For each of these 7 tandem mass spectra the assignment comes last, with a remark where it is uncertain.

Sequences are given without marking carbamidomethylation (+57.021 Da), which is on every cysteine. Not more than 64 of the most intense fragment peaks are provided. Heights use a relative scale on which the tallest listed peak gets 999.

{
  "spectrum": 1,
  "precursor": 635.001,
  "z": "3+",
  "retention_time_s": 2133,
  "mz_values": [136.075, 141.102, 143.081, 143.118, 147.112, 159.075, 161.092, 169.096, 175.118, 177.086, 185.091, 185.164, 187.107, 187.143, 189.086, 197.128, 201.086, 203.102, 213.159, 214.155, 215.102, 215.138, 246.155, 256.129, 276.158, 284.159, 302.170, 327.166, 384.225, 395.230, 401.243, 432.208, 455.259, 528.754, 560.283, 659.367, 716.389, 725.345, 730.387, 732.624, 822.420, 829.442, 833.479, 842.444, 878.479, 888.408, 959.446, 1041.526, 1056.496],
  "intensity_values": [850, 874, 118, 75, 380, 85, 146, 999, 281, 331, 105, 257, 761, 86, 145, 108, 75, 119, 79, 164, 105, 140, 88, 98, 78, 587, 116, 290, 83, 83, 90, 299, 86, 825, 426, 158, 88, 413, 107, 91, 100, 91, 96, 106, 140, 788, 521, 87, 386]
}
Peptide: no peptide assigned

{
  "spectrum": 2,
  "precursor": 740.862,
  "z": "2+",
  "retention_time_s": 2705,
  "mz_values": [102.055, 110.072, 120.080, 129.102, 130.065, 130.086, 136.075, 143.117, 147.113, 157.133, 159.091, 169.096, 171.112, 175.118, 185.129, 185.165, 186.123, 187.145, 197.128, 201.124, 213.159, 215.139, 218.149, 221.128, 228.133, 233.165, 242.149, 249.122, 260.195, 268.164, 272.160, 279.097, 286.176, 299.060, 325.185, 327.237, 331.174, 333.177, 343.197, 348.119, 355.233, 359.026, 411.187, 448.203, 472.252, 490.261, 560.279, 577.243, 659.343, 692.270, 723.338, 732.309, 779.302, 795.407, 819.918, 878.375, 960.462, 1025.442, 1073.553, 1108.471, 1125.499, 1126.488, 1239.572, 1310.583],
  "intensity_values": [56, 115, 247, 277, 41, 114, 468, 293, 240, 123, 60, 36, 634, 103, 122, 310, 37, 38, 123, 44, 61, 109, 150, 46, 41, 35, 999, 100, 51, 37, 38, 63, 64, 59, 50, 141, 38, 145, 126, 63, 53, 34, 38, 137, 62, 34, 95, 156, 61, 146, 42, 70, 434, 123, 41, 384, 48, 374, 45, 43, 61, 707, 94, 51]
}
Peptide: none found

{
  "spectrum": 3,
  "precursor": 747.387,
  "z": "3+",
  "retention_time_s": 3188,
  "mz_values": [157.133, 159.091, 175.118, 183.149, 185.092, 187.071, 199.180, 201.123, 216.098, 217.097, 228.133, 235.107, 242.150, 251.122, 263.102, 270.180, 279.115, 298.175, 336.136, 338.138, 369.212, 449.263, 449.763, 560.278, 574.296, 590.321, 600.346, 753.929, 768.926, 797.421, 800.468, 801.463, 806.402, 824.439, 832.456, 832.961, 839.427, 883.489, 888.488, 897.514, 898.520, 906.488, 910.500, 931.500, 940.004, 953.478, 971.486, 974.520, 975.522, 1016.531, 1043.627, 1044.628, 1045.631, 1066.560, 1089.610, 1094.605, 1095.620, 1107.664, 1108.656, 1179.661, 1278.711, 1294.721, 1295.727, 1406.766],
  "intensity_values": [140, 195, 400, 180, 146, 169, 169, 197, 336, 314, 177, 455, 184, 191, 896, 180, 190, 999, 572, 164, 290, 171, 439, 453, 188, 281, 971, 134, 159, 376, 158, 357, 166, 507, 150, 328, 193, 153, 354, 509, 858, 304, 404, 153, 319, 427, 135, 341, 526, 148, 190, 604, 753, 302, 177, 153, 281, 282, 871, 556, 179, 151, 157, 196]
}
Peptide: unassigned

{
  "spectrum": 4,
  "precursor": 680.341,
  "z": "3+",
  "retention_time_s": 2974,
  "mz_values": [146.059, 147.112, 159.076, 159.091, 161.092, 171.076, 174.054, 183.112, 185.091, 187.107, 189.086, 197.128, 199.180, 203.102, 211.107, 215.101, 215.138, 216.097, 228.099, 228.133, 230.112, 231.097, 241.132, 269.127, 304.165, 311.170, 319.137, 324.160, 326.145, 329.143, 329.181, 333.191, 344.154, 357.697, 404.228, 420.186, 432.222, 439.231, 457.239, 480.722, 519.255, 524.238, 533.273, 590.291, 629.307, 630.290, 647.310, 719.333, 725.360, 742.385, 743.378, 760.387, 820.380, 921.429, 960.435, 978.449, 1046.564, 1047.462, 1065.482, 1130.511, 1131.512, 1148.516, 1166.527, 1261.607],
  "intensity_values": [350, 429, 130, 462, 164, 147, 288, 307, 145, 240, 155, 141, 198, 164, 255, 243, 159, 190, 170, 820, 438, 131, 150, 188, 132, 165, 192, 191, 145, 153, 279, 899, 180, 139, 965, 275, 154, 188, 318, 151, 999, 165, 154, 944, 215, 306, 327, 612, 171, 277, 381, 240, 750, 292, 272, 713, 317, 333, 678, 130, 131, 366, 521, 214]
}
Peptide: not identified

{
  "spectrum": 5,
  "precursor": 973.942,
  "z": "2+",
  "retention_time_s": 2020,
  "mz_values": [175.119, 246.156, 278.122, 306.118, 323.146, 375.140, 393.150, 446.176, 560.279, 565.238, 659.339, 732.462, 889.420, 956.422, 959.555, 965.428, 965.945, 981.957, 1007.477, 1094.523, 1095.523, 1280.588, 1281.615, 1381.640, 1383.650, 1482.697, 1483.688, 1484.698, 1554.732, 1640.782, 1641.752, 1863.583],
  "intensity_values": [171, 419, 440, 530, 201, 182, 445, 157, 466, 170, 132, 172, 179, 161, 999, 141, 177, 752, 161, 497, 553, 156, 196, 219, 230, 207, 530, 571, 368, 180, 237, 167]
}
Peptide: unidentified

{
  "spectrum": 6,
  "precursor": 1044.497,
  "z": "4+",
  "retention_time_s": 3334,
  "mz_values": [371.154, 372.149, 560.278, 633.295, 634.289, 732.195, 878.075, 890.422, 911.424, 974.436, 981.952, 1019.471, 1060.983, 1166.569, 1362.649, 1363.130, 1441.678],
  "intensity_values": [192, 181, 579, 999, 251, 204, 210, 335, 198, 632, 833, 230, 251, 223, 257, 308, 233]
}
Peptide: unassigned

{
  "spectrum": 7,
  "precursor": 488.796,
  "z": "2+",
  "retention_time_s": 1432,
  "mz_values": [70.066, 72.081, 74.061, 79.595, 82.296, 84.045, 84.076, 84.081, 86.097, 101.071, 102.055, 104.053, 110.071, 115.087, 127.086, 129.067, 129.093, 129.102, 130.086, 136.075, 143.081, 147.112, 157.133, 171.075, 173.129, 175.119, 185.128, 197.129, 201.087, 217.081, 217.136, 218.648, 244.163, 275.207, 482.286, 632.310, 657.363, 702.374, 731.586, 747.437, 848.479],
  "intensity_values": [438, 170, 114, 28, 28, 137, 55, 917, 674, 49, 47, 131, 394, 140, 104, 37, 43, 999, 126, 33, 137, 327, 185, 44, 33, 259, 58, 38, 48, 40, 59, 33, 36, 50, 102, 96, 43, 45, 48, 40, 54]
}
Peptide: KTLDMIKK (60%); another sequence or form (40%)
Fragment ions: immonium T (74.06) | immonium K-17 (84.08) | immonium L/I (86.10) | immonium M (104.05) | y1-18 (129.10) | y1-17 (130.09) | y1 (147.11) | y2 (275.21) | b6 (702.37) | y6 (747.44) | y7 (848.48)

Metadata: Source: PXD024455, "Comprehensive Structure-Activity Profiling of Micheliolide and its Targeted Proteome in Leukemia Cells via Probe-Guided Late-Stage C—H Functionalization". This sample is of Homo sapiens origin. Experimental condition: strain: M9-ENL1; material: cell lysate; extract: neutravidin pull-down with biotinylated micheliolide probe. Enzymatic digestion was performed using trypsin. Note that the data were acquired on Q Exactive Plus with HCD fragmentation.